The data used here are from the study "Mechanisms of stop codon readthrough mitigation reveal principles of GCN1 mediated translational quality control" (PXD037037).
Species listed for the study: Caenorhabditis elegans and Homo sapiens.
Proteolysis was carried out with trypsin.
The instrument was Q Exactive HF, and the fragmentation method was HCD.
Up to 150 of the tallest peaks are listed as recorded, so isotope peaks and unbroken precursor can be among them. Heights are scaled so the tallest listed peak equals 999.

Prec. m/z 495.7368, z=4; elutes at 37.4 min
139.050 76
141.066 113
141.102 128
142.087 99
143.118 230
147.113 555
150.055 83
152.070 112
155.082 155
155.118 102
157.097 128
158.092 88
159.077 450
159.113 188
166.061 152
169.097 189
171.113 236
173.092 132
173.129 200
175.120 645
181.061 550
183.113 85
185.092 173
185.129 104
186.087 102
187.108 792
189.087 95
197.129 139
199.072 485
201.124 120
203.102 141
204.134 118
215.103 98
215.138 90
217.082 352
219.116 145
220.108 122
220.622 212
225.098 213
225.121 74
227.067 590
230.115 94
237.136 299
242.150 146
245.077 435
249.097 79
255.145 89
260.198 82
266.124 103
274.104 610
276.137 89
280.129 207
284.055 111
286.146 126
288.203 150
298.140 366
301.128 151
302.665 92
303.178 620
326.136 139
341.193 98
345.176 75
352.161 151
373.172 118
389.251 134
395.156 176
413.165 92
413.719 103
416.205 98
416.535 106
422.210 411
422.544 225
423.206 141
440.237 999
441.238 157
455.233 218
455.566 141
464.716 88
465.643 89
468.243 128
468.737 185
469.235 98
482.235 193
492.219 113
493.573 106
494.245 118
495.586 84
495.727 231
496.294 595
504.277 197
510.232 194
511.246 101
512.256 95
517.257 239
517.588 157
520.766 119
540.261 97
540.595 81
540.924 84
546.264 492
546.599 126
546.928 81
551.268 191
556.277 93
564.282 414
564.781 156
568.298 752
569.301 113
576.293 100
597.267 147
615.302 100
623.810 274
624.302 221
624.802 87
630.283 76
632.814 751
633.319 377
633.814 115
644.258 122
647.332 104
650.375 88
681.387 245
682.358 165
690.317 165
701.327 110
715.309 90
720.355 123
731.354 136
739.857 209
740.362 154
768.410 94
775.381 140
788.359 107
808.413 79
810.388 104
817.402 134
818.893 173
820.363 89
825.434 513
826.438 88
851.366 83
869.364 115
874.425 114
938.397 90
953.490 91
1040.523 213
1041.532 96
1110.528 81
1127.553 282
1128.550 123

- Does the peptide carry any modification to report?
  None to report.

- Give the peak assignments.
  - 175.120: y1 +R
- 303.178: y2 +Q
- 440.237: y3 +H
- 220.622: y3^2
- 568.298: y4 +Q
- 681.387: y5 +L
- 341.193: y5^2
- 768.410: y6 +S
- 825.434: y7 +G
- 953.490: y8 +Q
- 1040.523: y9 +S
- 520.766: y9^2
- 1127.553: y10 +S
- 564.282: y10^2
- 632.814: y11^2 +H
- 422.210: y11^3
- 455.233: y12^3 +V
- 739.857: y13^2 +D
- 493.573: y13^3
- 775.381: y14^2 +A
- 517.257: y14^3
- 818.893: y15^2 +S
- 546.264: y15^3
- 245.077: b2 +ED
- 158.092: y1-17
- 286.146: y2-17
- 423.206: y3-17
- 551.268: y4-17
- 276.137: y4-17^2
- 808.413: y7-17
- 468.243: y8-18^2
- 468.737: y8-17^2
- 512.256: y9-17^2
- 1110.528: y10-17
- 623.810: y11-18^2
- 624.302: y11-17^2
- 731.354: y13-17^2
- 810.388: y15-17^2
- 227.067: b2-18
- 326.136: b3-18
- 413.165: b4-18
- 217.082: a2
- 141.066: internal SA-18
- 159.077: internal SA
- 159.113: internal VS-28
- 169.097: internal VS-18
- 173.129: internal SL-28
- 183.113: internal SL-18
- 186.087: internal QG
- 187.108: internal VS
- 201.124: internal SL
- 215.103: internal DV
- 225.098: internal HS
- 237.136: internal VH
- 242.150: internal LQ
- 266.124: internal QH
- 274.104: internal SAD
- 352.161: internal DVH
- 373.172: internal DVSA
- 422.544: y11^3 isotope
- 441.238: y3 isotope
- 455.566: y12^3 isotope
- 469.235: y8-17^2 isotope
- 517.588: y14^3 isotope
- 546.599: y15^3 isotope
- 546.928: y15^3 2nd isotope
- 564.781: y10^2 isotope
- 569.301: y4 isotope
- 624.802: y11-17^2 isotope
- 633.319: y11^2 isotope
- 740.362: y13^2 isotope
- 826.438: y7 isotope
- 1041.532: y9 isotope
- 1128.550: y10 isotope

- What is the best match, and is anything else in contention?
  EDVSADVHSSQGSLQHQR (99%)

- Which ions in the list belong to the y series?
  y1, y2, y3, y4, y5, y6, y7, y8, y9, y10, y11, y12, y13, y14 and y15.